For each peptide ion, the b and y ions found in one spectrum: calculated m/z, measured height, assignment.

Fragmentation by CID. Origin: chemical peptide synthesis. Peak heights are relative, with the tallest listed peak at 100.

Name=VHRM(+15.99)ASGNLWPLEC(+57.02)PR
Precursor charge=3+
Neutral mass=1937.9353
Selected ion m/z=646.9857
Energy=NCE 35
          mz    abundance   annotation
      272.17            2           y2
      386.19           18         y6²⁺
      393.24            1           b3
      432.20            2           y3
      435.21            3         b8²⁺
      479.23            8         y7²⁺
      491.75           23         b9²⁺
      535.78            3         y8²⁺
      540.27            9           b4
      561.24            7           y4
      584.79          100        b10²⁺
      592.80            2         y9²⁺
      611.31            8           b5
      621.31            3        y10²⁺
      633.31            7        b11²⁺
      664.82            1        y11²⁺
      674.33            4           y5
      689.86            2        b12²⁺
      754.38            4        b13²⁺
      755.36            2           b7
      771.38           66           y6
      773.86            6        y13²⁺
      834.39            2        b14²⁺
      851.91            2        y14²⁺
      869.40            3           b8
      882.92            1        b15²⁺
      920.44            2        y15²⁺
      957.46            7           y7
      982.49            5           b9
     1168.57            6          b10

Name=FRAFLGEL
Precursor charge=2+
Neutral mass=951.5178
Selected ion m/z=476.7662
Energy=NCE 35
          mz    abundance   annotation
      261.14            4           y2
      304.18            8           b2
      318.17           16           y3
      375.21            2           b3
      411.22           78         b7²⁺
      431.25           12           y4
      522.28           14           b4
      578.32            2           y5
      635.37           49           b5
      649.36            8           y6
      692.39           18           b6
      821.43          100           b7

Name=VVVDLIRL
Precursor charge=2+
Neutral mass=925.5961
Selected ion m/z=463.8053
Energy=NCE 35
          mz    abundance   annotation
      199.14           37           b2
      288.20           12           y2
      298.21           11           b3
      364.74            8         y6²⁺
      398.26           43         b7²⁺
      401.29           14           y3
      413.24            4           b4
      514.37            5           y4
      526.32            9           b5
      629.40           23           y5
      639.41            7           b6
      728.47          100           y6
      795.51            8           b7
      827.53            2           y7

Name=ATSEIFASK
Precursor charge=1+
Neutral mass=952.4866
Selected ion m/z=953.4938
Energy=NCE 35
          mz    abundance   annotation
      305.18           16           y3
      389.17           14           b4
      452.25          100           y4
      502.25           23           b5
      565.33           66           y5
      649.32           26           b6
      694.38           24           y6
      720.36           34           b7
      781.41           34           y7
      807.39           27           b8
      882.46            5           y8

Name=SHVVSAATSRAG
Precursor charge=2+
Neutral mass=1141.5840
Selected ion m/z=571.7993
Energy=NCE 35
          mz    abundance   annotation
      225.10            2           b2
      303.18            3           y3
      324.17           23           b3
      360.69            1         y8²⁺
      390.21            6           y4
      423.24           28           b4
      459.75            2        y10²⁺
      491.26           20           y5
      498.76           49        b10²⁺
      510.27            9           b5
      528.28            3        y11²⁺
      534.28           56        b11²⁺
      562.29          100           y6
      581.30            4           b6
      633.33           19           y7
      652.34            6           b7
      720.36           90           y8
      753.39            5           b8
      819.43           37           y9
      840.42            3           b9
      996.52            2          b10

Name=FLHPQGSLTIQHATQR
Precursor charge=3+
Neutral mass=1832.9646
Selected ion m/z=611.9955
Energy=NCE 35
          mz    abundance   annotation
      261.16            1           b2
      303.18            1           y2
      306.66            5         y5²⁺
      370.69            2         y6²⁺
      398.22           28           b3
      404.23            6           y3
      427.24            2         y7²⁺
      440.74            2         b8²⁺
      475.26           12           y4
      477.76            2         y8²⁺
      491.26            2         b9²⁺
      495.27            2           b4
      534.30            5         y9²⁺
      547.80            4        b10²⁺
      577.82            3        y10²⁺
      606.33            8        y11²⁺
      623.33            2           b5
      670.36            4        y12²⁺
      680.35            5           b6
      715.88            3        b13²⁺
      718.88          100        y13²⁺
      740.38           10           y6
      766.40            2        b14²⁺
      767.38            2           b7
      787.41            9        y14²⁺
      830.43            4        b15²⁺
      843.96            2        y15²⁺
      853.46            2           y7
      880.47            2           b8
      954.51            2           y8
      981.52            5           b9
     1094.60            3          b10
     1222.66            2          b11

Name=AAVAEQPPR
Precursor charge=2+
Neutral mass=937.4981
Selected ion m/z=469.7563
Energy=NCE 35
          mz    abundance   annotation
      143.08            6           b2
      175.12            9           y1
      242.15           29           b3
      249.15            2         y4²⁺
      272.17            8           y2
      313.19           21           b4
      349.19            4         y6²⁺
      369.22           97           y3
      398.72          100         y7²⁺
      434.24           20         y8²⁺
      442.23           36           b5
      497.28           42           y4
      570.29           61           b6
      626.33           69           y5
      667.34            4           b7
      697.36           67           y6
      764.39            2           b8
      796.43           11           y7

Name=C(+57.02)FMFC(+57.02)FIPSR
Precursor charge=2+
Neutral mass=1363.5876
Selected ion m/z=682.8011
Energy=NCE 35
          mz    abundance   annotation
      262.15            1           y2
      308.11           10           b2
      359.20          100           y3
      439.15           24           b3
      463.73            1         y7²⁺
      472.29           17           y4
      529.25            3         y8²⁺
      586.22           10           b4
      602.79            3         y9²⁺
      619.36           15           y5
      746.25           10           b5
      779.39           25           y6
      893.31           12           b6
      926.46           27           y7
     1006.40           87           b7
     1057.50           27           y8
     1103.45            2           b8
     1190.48            3           b9
     1204.56            1           y9

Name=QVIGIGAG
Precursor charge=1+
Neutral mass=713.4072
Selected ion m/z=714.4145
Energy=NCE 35
          mz    abundance   annotation
      228.13            3           b2
      317.18            4           y4
      341.22           12           b3
      374.20           16           y5
      398.24           31           b4
      487.29           62           y6
      511.32          100           b5
      568.35           29           b6
      586.36            1           y7
      639.38           93           b7

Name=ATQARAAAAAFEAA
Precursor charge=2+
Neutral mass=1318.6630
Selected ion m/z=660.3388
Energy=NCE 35
          mz    abundance   annotation
      290.13            4           y3
      406.72            1         b9²⁺
      437.20           17           y4
      442.24            5        b10²⁺
      508.24           11           y5
      510.27            1        y11²⁺
      515.78           10        b11²⁺
      528.29            4           b5
      574.30            4        y12²⁺
      579.28           13           y6
      580.30          100        b12²⁺
      599.33            4           b6
      615.81           65        b13²⁺
      624.82            4        y13²⁺
      650.31           10           y7
      670.36           12           b7
      721.35            2           y8
      741.40           22           b8
      792.39            2           y9
      812.44           36           b9
      883.47           48          b10
      948.49            1          y10
     1019.53            1          y11
     1030.54           17          b11
     1147.59            2          y12
     1159.59            4          b12

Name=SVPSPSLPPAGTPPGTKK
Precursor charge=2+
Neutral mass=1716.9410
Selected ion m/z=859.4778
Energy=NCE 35
          mz    abundance   annotation
      525.80            5        y11²⁺
      555.28            2           b6
      627.38            8           y6
      668.36            3           b7
      674.39           17        y14²⁺
      728.43            2           y7
      766.43          100        y16²⁺
      785.45            2           y8
      786.43            3        b17²⁺
      815.96            3        y17²⁺
      953.54            3          y10
     1050.59           50          y11
     1091.57            4          b12
     1163.68            2          y12
     1250.71            1          y13
     1347.76            4          y14